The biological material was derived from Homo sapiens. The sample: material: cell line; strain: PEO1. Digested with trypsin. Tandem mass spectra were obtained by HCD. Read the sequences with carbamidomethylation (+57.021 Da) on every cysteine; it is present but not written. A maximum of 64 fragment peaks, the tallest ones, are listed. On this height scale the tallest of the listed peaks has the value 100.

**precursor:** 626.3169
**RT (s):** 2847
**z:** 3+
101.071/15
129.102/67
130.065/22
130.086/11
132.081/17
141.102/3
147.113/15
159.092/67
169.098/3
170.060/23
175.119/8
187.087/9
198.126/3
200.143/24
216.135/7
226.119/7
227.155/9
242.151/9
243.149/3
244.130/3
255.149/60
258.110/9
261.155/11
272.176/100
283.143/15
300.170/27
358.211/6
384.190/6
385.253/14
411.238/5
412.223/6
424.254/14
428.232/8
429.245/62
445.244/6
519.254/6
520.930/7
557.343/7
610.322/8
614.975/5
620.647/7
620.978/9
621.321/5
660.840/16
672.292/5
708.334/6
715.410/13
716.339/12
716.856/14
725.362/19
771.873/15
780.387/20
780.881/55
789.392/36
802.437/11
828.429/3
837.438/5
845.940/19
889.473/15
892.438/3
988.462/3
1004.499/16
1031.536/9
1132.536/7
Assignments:
m/z 101.071: Imm-Q
m/z 129.102: y1-H2O
m/z 130.086: y1-NH3
m/z 141.102: internal-PA-CO
m/z 147.113: y1
m/z 159.092: Imm-W
m/z 169.098: internal-PA
m/z 216.135: internal-SK
m/z 242.151: internal-LQ
m/z 244.130: y2-NH3
m/z 258.110: internal-QE
m/z 261.155: y2
m/z 272.176: a2
m/z 283.143: internal-PAN
m/z 300.170: b2
m/z 358.211: y7++
m/z 411.238: y4-H2O
m/z 412.223: y4-NH3
m/z 428.232: b3
m/z 429.245: y4
m/z 445.244: y9++
m/z 557.343: y5
m/z 610.322: y12++
m/z 620.647: prec-NH3+++
m/z 620.978: prec-NH3+++ isotope
m/z 660.840: y13++
m/z 715.410: y7
m/z 716.339: b13-NH3++
m/z 716.856: y14-NH3++
m/z 725.362: y14++
m/z 780.387: y15-H2O++
m/z 780.881: y15-NH3++
m/z 789.392: y15++
m/z 802.437: y8
m/z 845.940: y16++
m/z 889.473: y9
m/z 988.462: b8
m/z 1004.499: y10
Ranking:
#1 WLQETSKDSSGTKPANK: high
Error: -2.0 ppm
Stretches of unproven order: S6-K7, G11-T12, P14-A15